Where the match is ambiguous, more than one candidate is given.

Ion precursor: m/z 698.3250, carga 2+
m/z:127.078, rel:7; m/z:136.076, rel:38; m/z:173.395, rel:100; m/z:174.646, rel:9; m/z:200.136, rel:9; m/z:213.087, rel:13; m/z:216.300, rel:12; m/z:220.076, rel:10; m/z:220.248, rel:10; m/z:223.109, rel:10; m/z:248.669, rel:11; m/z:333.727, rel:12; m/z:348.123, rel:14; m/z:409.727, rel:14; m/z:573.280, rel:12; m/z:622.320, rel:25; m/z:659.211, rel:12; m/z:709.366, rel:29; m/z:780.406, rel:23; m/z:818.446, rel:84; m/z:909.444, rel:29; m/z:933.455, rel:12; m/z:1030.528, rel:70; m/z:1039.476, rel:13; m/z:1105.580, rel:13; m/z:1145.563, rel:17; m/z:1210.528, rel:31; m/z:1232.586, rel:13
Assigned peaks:
* 622.320 = y6
* 818.446 = y8
* 409.727 = y8++
* 1030.528 = y10
* 1145.563 = y11
* 573.280 = y11++
* 1232.586 = y12
* 348.123 = b3-H2O
* 223.109 = a2
* 213.087 = internal-DP
* 136.076 = imm(Y)
Rank 1: YSDPN[Deamidated]PVGTGPYK [98%]
Mods: deamidation on N5
Chemical formula: C63H90N14O22
Share of listed intensity explained: 47%
Backbone bonds with an ion: 5 of 12
Source protein: Nickel-binding periplasmic protein (nikA, A0A0D8FT76)
Observed mass: 1394.635 Da
Stretches of unproven order: P4-N5, P6-V7, G8-K13

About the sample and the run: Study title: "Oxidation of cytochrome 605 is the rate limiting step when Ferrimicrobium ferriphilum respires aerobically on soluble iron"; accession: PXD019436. The biological source of the sample is Ferrimicrobium acidiphilum DSM 19497. Conditions of this sample: run type: fraction series; strain: DSM 19497; material: cells; fraction: basic reverse phase fraction 04. Proteins were subjected to digestion with trypsin. Mass spectrometer Orbitrap Fusion, fragmentation HCD.